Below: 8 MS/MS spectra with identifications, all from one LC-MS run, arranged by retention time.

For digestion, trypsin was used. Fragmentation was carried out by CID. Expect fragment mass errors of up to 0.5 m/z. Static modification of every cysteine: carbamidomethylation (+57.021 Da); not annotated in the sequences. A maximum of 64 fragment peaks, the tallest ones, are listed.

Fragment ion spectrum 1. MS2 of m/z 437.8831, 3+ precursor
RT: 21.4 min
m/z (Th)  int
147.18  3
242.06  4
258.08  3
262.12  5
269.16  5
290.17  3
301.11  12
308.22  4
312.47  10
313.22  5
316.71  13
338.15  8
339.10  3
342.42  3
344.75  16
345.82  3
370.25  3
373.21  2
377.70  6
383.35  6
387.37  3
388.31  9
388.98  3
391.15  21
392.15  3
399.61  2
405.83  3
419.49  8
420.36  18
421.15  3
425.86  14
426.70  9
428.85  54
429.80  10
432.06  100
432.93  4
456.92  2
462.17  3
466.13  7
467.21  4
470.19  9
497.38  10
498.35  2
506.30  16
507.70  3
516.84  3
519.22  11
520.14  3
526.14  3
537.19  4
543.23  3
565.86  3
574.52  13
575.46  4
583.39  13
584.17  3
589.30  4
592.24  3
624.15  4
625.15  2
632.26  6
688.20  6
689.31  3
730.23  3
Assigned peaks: 147.18 = y1; 262.12 = y2; 301.11 = b2; 312.47 = b5(2+); 338.15 = y9(3+); 344.75 = y6(2+); 388.31 = y7(2+); 425.86 = b7(2+); 432.06 = precursor-H2O(3+); 462.17 = y4; 497.38 = y9-H2O(2+); 506.30 = y9(2+); 519.22 = b4-H2O; 520.14 = b4-H2O iso1; 537.19 = b4; 583.39 = b10(2+); 624.15 = b5
Rank 1: YHVHSPESLDK (confidence 0.99)

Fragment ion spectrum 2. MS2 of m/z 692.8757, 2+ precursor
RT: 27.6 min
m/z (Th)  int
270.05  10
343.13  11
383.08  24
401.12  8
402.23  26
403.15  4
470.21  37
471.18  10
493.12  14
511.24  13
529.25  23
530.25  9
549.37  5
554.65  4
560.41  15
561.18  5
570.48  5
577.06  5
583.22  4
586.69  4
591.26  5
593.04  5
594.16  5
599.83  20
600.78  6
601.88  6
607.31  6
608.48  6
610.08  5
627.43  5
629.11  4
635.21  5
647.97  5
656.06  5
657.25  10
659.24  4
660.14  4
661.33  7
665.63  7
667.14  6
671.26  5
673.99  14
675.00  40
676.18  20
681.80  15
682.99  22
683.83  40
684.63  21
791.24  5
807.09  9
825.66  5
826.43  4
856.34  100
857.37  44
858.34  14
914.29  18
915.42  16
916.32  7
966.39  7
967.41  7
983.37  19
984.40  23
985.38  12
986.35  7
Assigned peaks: 270.05 = b3-H2O; 383.08 = b4-H2O; 401.12 = b4; 402.23 = y4; 403.15 = y4 iso1; 511.24 = b5-H2O; 529.25 = b5; 530.25 = b5 iso1; 549.37 = y11(2+); 560.41 = y6; 599.83 = y12(2+); 671.26 = y7-NH3; 683.83 = precursor-H2O(2+); 856.34 = y9; 857.37 = y9 iso1; 967.41 = y10-NH3; 983.37 = b10; 984.40 = y10; 985.38 = y10 iso1
Rank 1: SVTLQPAQGTPSAK (confidence 0.90)

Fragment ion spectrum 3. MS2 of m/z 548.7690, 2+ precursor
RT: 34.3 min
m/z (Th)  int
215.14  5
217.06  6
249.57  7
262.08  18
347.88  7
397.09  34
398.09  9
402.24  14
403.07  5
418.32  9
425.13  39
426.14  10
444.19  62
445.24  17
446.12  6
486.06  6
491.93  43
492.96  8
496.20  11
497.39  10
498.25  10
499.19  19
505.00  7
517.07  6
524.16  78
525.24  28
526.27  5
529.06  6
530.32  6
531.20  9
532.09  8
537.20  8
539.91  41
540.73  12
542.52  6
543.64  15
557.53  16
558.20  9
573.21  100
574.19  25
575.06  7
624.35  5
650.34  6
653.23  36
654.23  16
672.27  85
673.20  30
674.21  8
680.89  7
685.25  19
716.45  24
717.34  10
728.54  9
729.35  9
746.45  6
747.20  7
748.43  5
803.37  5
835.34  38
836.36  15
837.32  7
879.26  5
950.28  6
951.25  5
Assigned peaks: 262.08 = b3; 397.09 = a4; 418.32 = y7(2+); 425.13 = b4; 444.19 = y4; 445.24 = y4 iso1; 491.93 = y8(2+); 496.20 = a5; 524.16 = b5; 525.24 = b5 iso1; 539.91 = precursor-H2O(2+); 573.21 = y5; 574.19 = y5 iso1; 653.23 = b6; 654.23 = b6 iso1; 672.27 = y6; 673.20 = y6 iso1; 835.34 = y7; 836.36 = y7 iso1; 879.26 = b8; 950.28 = b9
Rank 1: GGFYVEPEAK (confidence 0.99)

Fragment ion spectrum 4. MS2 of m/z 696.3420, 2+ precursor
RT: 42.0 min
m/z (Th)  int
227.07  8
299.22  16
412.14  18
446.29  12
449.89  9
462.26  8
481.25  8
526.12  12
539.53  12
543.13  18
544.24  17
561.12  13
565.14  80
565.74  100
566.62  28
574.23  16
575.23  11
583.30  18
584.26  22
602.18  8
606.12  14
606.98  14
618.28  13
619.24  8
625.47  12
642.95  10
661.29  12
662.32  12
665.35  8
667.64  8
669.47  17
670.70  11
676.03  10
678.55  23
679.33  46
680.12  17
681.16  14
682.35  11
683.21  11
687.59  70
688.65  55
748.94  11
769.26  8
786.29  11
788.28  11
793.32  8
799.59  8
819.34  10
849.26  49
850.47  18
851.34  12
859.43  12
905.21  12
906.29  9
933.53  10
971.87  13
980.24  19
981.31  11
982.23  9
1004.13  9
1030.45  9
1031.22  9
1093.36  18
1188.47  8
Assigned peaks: 412.14 = b4; 526.12 = b5-NH3; 543.13 = b5; 606.12 = y6; 687.59 = precursor-H2O(2+); 769.26 = b8-NH3; 786.29 = b8; 849.26 = y9; 980.24 = y10; 981.31 = y10 iso1; 1093.36 = y11; 1188.47 = b12
Rank 1: NLALMGVSCGGQGK (confidence 0.90)

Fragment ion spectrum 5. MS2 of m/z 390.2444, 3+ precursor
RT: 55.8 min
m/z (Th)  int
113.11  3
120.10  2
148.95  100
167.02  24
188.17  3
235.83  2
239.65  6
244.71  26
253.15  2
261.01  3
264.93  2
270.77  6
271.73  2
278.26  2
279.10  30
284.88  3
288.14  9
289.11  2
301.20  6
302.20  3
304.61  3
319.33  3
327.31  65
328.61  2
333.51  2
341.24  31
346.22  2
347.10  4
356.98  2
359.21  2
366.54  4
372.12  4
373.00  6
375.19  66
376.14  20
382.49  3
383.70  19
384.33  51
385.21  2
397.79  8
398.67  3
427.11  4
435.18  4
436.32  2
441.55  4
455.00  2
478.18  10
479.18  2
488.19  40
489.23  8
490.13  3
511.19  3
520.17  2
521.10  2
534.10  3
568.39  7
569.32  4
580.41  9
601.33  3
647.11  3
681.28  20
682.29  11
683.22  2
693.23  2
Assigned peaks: 244.71 = y4(2+); 261.01 = b2; 288.14 = y2; 301.20 = y5(2+); 341.24 = b6(2+); 375.19 = y3; 376.14 = y3 iso1; 384.33 = precursor-H2O(3+); 397.79 = b7(2+); 488.19 = y4; 489.23 = y4 iso1; 568.39 = b5; 601.33 = y5; 681.28 = b6; 682.29 = b6 iso1
Rank 1: FIHGLILSIR (confidence 0.99)

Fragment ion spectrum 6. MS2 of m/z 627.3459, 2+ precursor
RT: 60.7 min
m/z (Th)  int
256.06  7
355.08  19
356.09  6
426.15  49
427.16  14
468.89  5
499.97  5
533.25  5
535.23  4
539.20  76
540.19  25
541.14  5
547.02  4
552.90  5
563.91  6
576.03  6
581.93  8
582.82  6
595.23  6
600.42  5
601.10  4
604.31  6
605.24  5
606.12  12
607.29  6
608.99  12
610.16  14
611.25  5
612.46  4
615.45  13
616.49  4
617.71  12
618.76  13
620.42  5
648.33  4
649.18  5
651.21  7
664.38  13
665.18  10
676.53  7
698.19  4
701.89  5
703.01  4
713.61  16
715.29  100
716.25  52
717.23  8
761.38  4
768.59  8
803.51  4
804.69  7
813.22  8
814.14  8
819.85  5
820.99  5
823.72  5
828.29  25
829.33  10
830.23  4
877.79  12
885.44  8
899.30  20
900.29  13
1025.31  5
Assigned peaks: 256.06 = b3; 355.08 = b4; 356.09 = b4 iso1; 426.15 = b5; 427.16 = b5 iso1; 535.23 = y10(2+); 539.20 = b6; 540.19 = b6 iso1; 601.10 = y5-NH3; 698.19 = y6-NH3; 715.29 = y6; 716.25 = y6 iso1; 828.29 = y7; 829.33 = y7 iso1; 899.30 = y8; 900.29 = y8 iso1
Rank 1: [+42.0106]-AAAVAIPDNLTR (confidence 0.99)

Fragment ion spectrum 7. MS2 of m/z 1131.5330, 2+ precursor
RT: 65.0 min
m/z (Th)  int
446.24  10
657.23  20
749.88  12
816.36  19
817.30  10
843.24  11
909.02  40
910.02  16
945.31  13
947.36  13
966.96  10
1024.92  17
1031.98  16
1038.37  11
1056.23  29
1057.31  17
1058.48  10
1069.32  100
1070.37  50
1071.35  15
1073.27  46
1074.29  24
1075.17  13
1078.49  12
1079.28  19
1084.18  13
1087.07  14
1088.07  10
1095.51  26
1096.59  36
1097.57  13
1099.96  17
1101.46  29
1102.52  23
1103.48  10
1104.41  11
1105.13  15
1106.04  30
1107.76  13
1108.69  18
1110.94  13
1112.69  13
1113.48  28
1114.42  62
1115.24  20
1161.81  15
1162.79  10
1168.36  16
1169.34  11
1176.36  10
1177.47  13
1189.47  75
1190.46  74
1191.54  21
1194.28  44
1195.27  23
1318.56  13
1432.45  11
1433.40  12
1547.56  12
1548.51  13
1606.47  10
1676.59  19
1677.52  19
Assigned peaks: 446.24 = y4; 816.36 = y8; 817.30 = y8 iso1; 945.31 = y9; 1024.92 = y18(2+); 1056.23 = b9-NH3; 1057.31 = b9-NH3 iso1; 1073.27 = b9; 1074.29 = b9 iso1; 1189.47 = y11; 1318.56 = y12; 1432.45 = y13; 1433.40 = y13 iso1; 1547.56 = y14; 1548.51 = y14 iso1; 1676.59 = y15; 1677.52 = y15 iso1
Rank 1: VNQMIEDNEPFEGEALLDAK (confidence 0.90)

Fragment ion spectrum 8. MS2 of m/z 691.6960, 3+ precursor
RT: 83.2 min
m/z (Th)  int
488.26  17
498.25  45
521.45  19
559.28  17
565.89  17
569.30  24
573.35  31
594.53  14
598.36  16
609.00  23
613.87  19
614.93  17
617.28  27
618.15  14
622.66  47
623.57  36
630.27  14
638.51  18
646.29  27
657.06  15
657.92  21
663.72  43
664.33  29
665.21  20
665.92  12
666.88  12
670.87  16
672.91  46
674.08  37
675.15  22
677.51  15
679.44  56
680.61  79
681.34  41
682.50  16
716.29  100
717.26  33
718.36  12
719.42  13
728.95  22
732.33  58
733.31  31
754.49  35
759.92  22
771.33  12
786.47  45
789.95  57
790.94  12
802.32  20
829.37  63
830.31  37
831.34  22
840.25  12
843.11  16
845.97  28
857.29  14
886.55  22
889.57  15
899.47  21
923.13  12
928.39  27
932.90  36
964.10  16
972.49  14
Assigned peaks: 565.89 = y10(2+); 573.35 = b10(2+); 617.28 = y5; 618.15 = y5 iso1; 622.66 = b11(2+); 679.44 = b12(2+); 716.29 = y6; 717.26 = y6 iso1; 728.95 = b13(2+); 771.33 = b6; 786.47 = b14(2+); 829.37 = y7; 830.31 = y7 iso1; 843.11 = b15(2+); 899.47 = b16(2+); 923.13 = y16(2+); 928.39 = y8; 964.10 = b17(2+)
Rank 1: LDDKWIGDSDVIVDLLEK (confidence 0.99)